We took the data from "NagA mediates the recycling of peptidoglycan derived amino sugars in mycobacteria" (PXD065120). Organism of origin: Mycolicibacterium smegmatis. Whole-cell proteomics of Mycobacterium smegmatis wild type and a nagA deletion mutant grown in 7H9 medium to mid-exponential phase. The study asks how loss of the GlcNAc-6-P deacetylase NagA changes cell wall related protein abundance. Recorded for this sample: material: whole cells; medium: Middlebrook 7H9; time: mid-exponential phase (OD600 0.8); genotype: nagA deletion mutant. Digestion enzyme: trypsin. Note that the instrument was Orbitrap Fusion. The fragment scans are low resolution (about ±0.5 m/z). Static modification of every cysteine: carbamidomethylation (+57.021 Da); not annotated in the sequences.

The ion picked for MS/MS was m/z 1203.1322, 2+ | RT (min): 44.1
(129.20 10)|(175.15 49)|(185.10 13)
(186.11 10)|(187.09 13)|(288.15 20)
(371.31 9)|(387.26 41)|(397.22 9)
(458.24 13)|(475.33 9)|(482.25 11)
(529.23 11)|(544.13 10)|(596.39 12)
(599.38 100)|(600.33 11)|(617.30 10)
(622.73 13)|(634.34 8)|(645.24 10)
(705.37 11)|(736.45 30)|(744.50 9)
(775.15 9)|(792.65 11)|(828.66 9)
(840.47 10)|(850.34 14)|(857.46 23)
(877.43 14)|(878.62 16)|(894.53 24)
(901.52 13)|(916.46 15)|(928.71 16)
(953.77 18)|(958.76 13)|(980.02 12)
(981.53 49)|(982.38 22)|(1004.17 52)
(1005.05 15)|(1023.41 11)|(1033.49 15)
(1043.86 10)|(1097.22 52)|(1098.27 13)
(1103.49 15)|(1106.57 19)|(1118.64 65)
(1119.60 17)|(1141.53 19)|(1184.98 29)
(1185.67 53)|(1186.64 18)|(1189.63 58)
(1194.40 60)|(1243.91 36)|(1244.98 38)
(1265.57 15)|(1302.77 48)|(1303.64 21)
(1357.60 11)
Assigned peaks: {"y5": 599.38, "y10": 1118.64, "precursor-H2O 2+": 1194.40, "y11": 1189.63, "y21 2+": 1097.22, "y19 2+": 1004.17, "y1": 175.15, "y9": 981.53, "y12": 1302.77, "y3": 387.26, "y6": 736.45, "y8": 894.53, "b9": 857.46, "y9 isotope": 982.38, "y12 isotope": 1303.64, "y2": 288.15, "y18 2+": 953.77, "y10 isotope": 1119.60, "b11": 1103.49, "y8-NH3": 877.43, "a2": 185.10, "b7-H2O": 596.39, "a6": 529.23, "y5 isotope": 600.33, "b5-H2O": 482.25, "b9-NH3": 840.47, "a4": 371.31, "y14 2+": 775.15}
First choice: LVGETGGKDFVLAHSSAHPDVLR
Assignment confidence: 0.99
Formula: C106H169N31O33 | Calculated mass: 2404.2499 Da | Precursor error: -0.0 ppm | Matched intensity: 61% | Bonds covered: 14 of 22 | From protein: L-glutamate gamma-semialdehyde dehydrogenase (rocA, I7GET1) | Position in protein: 290-312 | Order not fixed by the main ion series: L1-V2, G3-E4, G6-D9, F10-V11, S16-A17, P19-D20